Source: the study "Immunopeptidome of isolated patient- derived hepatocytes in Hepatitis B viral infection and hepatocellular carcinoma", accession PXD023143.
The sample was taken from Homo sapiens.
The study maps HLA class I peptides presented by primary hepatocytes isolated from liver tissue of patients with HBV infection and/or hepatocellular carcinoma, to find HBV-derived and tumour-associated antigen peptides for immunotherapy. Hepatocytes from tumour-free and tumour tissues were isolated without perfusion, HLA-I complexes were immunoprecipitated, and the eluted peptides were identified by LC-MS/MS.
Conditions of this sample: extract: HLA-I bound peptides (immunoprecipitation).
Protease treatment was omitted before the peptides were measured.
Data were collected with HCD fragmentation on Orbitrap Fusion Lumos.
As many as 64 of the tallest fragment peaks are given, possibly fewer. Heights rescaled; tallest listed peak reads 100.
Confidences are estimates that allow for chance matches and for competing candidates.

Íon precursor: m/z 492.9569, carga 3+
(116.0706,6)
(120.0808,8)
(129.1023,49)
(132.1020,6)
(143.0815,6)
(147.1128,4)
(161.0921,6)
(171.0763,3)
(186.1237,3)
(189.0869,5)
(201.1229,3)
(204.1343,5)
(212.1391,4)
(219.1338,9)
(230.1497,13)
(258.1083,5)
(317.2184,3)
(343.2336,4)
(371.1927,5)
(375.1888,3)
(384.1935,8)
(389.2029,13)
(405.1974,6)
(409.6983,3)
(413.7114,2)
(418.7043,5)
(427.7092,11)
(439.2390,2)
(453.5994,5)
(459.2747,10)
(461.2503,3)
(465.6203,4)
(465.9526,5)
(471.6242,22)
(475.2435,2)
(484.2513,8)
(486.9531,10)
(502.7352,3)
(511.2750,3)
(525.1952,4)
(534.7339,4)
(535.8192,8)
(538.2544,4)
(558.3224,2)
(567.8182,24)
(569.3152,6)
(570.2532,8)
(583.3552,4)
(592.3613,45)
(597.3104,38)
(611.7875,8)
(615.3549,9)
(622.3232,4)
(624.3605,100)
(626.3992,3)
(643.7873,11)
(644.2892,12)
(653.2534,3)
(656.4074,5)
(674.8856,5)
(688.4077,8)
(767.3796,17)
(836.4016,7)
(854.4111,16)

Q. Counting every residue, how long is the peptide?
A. 13 residues long.

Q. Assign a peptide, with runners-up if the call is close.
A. TKIIRDKGTM[+15.9949]LGK (prob. 0.99)

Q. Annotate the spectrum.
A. y1-H2O (129.1023); y1 (147.1128); y2-H2O (186.1237); y2 (204.1343); b2-H2O (212.1391); b2 (230.1497); y3 (317.2184); b3 (343.2336); y12+++ (459.2747); precursor-CH4SO+++ (471.6242); precursor-H2O+++ (486.9531); y9++ (511.2750); y10-CH4SO++ (535.8192); y6-CH4SO (558.3224); y10++ (567.8182); y11-CH4SO++ (592.3613); y11-H2O++ (615.3549); y6 (622.3232); y11++ (624.3605); y12-CH4SO++ (656.4074); y12++ (688.4077)